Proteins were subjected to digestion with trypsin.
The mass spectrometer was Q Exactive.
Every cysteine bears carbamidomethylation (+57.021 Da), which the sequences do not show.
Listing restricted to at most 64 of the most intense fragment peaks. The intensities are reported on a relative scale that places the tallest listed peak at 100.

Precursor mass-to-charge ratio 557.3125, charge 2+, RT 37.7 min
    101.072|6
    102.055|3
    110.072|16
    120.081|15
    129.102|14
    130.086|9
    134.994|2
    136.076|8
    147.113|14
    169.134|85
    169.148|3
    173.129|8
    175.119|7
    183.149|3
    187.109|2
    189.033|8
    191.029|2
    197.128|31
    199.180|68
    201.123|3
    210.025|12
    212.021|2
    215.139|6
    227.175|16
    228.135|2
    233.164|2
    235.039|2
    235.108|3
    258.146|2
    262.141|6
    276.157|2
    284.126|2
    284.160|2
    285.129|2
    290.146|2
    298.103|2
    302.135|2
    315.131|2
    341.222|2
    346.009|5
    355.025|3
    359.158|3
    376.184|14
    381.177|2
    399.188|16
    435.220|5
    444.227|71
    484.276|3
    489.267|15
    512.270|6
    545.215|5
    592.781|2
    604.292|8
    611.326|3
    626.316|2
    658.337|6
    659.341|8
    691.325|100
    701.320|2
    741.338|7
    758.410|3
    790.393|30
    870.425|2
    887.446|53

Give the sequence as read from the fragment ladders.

The precursor ion at m/z 557.3125 carries charge 2+, so its neutral mass is 1112.610 Da.

The y-ion series, read from the C-terminus, with a start of 19.018 (water plus a proton):
y1 147.113: +128.095 = K
y2 262.141: +115.028 = D
y3 376.184: +114.043 = N
y4 489.267: +113.083 = L/I
y5 604.292: +115.025 = D
y6 691.325: +87.033 = S
y7 790.393: +99.068 = V
y8 887.446: +97.053 = P
Beyond the last y ion, up to the whole peptide (MH+): 226.17 = tentatively L/I + L/I

So far the sequence reads [226.17 Da]PVSDLNDK, with masses in place of the unread parts. Any L could be I.

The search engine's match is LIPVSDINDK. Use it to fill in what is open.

LI weighs 226.168, for the gap of 226.17.
Calculated mass 1112.608 Da; observed 1112.610 Da.

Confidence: 0.99
Marked peaks:
147.113	y1
262.141	y2
376.184	y3
489.267	y4
604.292	y5
691.325	y6
790.393	y7
887.446	y8
444.227	y8^2
227.175	b2
129.102	y1-18
130.086	y1-17
359.158	y3-17
870.425	y8-17
435.220	y8-18^2
199.180	a2
169.134	PV-28 internal
187.109	VS internal
197.128	PV internal
228.135	IN internal
284.126	VSD-18 internal
284.160	PVS internal
302.135	VSD internal
399.188	PVSD internal
512.270	PVSDI internal
626.316	PVSDIN internal